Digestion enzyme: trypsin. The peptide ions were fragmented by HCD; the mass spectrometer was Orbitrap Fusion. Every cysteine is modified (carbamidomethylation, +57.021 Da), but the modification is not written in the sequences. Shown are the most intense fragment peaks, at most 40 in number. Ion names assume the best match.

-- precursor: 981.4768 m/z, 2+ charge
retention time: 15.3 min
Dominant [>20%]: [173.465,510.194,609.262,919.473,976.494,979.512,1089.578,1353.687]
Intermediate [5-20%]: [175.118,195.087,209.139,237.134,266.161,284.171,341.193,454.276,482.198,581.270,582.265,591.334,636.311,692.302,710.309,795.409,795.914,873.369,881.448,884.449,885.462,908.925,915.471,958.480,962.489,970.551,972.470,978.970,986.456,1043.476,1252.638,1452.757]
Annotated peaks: 284.171 -> y2 +HK, 341.193 -> y3 +G, 454.276 -> y4 +I, 591.334 -> y5 +H, 919.473 -> y9, 976.494 -> y10 +G, 1089.578 -> y11 +L, 1252.638 -> y12 +Y, 1353.687 -> y13 +T, 1452.757 -> y14 +V, 795.409 -> y15(2+) +H, 510.194 -> b5, 609.262 -> b6 +V, 710.309 -> b7 +T, 873.369 -> b8 +Y, 986.456 -> b9 +L, 1043.476 -> b10 +G, 266.161 -> y2-H2O, 958.480 -> y10-H2O, 692.302 -> b7-H2O, 482.198 -> a5, 581.270 -> a6, 972.470 -> precursor-H2O(2+), 195.087 -> GH internal, 209.139 -> HV-CO internal, 237.134 -> HV internal, 795.914 -> y15(2+) M+1
Proposed peptide: DEGAHVTYLGPSGSHIGHK (very high, 99%)
Formula: C85H128N26O28 | Bonds covered: 11 of 18